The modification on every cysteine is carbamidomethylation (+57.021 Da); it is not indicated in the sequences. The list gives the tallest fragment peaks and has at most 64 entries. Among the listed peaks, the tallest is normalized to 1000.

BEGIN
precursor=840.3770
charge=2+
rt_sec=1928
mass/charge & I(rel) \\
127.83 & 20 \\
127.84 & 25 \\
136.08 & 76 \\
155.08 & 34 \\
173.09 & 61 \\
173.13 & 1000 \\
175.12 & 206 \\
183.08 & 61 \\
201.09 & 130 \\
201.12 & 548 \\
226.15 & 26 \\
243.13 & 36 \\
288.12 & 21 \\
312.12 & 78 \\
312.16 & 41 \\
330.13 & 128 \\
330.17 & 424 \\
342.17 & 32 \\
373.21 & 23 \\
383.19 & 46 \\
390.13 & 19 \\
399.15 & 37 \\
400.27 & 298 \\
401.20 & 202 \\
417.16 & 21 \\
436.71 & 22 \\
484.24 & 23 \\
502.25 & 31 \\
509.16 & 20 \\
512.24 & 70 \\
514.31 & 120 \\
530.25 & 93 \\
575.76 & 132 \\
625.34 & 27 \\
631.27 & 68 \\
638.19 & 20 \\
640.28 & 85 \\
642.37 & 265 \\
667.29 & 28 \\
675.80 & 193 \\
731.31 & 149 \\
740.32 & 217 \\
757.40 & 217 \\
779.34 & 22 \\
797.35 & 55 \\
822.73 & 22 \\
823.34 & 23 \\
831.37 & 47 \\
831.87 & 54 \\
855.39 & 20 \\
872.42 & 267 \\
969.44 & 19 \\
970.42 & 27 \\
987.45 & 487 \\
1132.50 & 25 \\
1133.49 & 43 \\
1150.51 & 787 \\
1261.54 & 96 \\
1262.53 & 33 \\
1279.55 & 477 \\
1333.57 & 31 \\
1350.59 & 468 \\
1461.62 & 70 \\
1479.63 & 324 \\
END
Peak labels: 136.08 imm(Y), 173.09 internal-EA-CO, 173.13 a2, 175.12 y1, 183.08 internal-EA-H2O, 201.09 internal-EA, 201.12 b2, 226.15 internal-PK, 243.13 internal-IE, 312.12 internal-EAE-H2O, 312.16 b3-H2O, 330.13 internal-EAE, 330.17 b3, 373.21 a4, 383.19 b4-H2O, 400.27 y3, 401.20 b4, 436.71 y7++, 502.25 a5, 512.24 b5-H2O, 514.31 y4, 530.25 b5, 575.76 y9++, 625.34 y5-NH3, 631.27 y10-H2O++, 640.28 y10++, 642.37 y5, 667.29 y11-NH3++, 675.80 y11++, 731.31 y12-H2O++, 740.32 y12++, 757.40 y6, 831.37 p-H2O++, 831.87 p-H2O++ iso1, 855.39 y7-NH3, 872.42 y7, 969.44 y8-H2O, 970.42 y8-NH3, 987.45 y8, 1132.50 y9-H2O, 1133.49 y9-NH3, 1150.51 y9, 1261.54 y10-H2O, 1262.53 y10-NH3, 1279.55 y10, 1333.57 y11-NH3, 1350.59 y11, 1461.62 y12-H2O, 1479.63 y12
Candidate: SIEAEYDDDQNPKR
Estimated probability: 0.99
Close rivals: none
Formula: C69H106N20O29; Theoretical neutral mass: 1678.7435 Da; Matched intensity: 96%; Order not shown by the fragments: S1-I2, P12-K13

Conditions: Conditions of this sample: organism: Brassica napus; material: rapeseed protein isolate; extract: alkaline extraction, acid precipitation, soluble at pH 7.2, ultrafiltration 3 kDa. Digest: trypsin. Data were collected with HCD fragmentation on Orbitrap Exploris 480.